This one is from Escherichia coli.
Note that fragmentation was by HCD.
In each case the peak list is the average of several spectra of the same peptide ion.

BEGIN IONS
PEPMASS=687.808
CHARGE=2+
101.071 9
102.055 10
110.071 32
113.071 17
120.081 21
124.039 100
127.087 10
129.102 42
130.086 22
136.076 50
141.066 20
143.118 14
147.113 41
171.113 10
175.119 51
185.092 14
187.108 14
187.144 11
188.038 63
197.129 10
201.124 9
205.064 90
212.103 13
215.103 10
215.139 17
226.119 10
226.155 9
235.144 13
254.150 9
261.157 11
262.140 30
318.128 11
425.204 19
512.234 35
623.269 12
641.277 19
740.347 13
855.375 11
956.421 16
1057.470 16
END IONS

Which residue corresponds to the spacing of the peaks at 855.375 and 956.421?
A residue mass of 101.048, that of threonine (T), matches the observed gap of 101.046.

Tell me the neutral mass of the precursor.
1373.601 Da, found by subtracting 1.00728 from the m/z and multiplying the difference by 2.

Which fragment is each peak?
147.113	y1
262.140	y2
425.204	y3
512.234	y4
641.277	y5
740.347	y6
855.375	y7
956.421	y8
1057.470	y9
205.064	b2
129.102	y1-H2O
130.086	y1-NH3
623.269	y5-H2O
141.066	b2-CH4SO
254.150	b3-CH4SO
187.108	internal DV-CO
187.144	internal LT-CO
197.129	internal LT-H2O
215.103	internal DV
215.139	internal LT
318.128	internal TTD
102.055	E immonium
136.076	Y immonium

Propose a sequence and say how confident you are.
GM[Oxidation]LTTDVESYDK
How sure: 99%

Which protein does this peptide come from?
Low-affinity inorganic phosphate transporter PitA (pitA, P0AFJ7), residues 320 to 331.

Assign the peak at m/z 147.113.
m/z 147.113, ion y1, the last residue (K), charge 1+.